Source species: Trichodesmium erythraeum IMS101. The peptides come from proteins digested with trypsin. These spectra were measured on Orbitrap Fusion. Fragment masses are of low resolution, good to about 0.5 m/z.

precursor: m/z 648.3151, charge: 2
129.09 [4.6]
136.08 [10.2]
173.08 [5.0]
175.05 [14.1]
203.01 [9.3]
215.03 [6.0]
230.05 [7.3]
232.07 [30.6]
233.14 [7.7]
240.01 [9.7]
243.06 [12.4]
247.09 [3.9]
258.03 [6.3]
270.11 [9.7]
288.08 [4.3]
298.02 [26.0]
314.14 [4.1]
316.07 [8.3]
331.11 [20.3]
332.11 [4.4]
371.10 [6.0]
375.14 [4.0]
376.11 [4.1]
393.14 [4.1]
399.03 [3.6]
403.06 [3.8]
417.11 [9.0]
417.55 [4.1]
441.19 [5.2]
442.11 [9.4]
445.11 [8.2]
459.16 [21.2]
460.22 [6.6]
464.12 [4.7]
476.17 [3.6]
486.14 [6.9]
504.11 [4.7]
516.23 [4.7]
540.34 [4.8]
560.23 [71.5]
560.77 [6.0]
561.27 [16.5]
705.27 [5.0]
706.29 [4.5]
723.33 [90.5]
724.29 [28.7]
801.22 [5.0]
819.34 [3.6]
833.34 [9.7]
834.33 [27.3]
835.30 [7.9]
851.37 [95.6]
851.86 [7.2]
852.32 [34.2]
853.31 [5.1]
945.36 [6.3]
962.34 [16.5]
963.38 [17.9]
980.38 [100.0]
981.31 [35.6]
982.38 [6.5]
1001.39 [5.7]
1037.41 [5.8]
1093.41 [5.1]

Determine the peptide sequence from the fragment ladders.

For the precursor at m/z 648.3151 in charge state 2+, the neutral mass is 1294.616 Da.

y ladder from the C-terminus, baseline water + proton = 19.018:
y2 232.07: +213.05 = a gap that may be G + R, or N + V (this step gives no order)
y3 331.11: +99.04 = V
y4 459.16: +128.05 = K/Q
y5 560.23: +101.07 = T
y6 723.33: +163.10 = Y
y7 851.37: +128.04 = K/Q
y8 980.38: +129.01 = E
Intact peptide (MH+) less the final y ion: 315.24 = a gap that may be E + W (this step gives no order)

b ions read from the N-terminal end; the starting point is a proton (1.007):
b2 203.01: +202.00 = a gap that may be A + M, or D + S, or T + T (this step gives no order)
b3 316.07: +113.06 = L/I
b4 445.11: +129.04 = E

Sequence with mass gaps: [gap 202.00]LE(K/Q)YT(K/Q)V[gap 213.05]. Mass does not tell L from I, so L stands for either.

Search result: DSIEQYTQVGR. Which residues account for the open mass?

DS accounts for the 202.00 gap (calc. 202.059).
GR accounts for the 213.05 gap (calc. 213.123).
Peptide mass: 1294.615 Da (calculated).

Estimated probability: 99%
Peaks accounted for:
136.08 → imm(Y)
175.05 → y1 or a2
203.01 → b2
215.03 → y2-NH3
232.07 → y2
288.08 → a3
298.02 → b3-H2O
314.14 → y3-NH3
316.07 → b3
331.11 → y3
417.11 → a4
441.19 → y4-H2O
442.11 → y4-NH3
445.11 → b4
459.16 → y4
460.22 → y4 isotope
560.23 → y5
705.27 → y6-H2O
723.33 → y6
724.29 → y6 isotope
819.34 → b7-H2O
833.34 → y7-H2O
834.33 → y7-NH3
835.30 → y7-NH3 isotope
851.37 → y7
962.34 → y8-H2O
963.38 → y8-NH3
980.38 → y8
981.31 → y8 isotope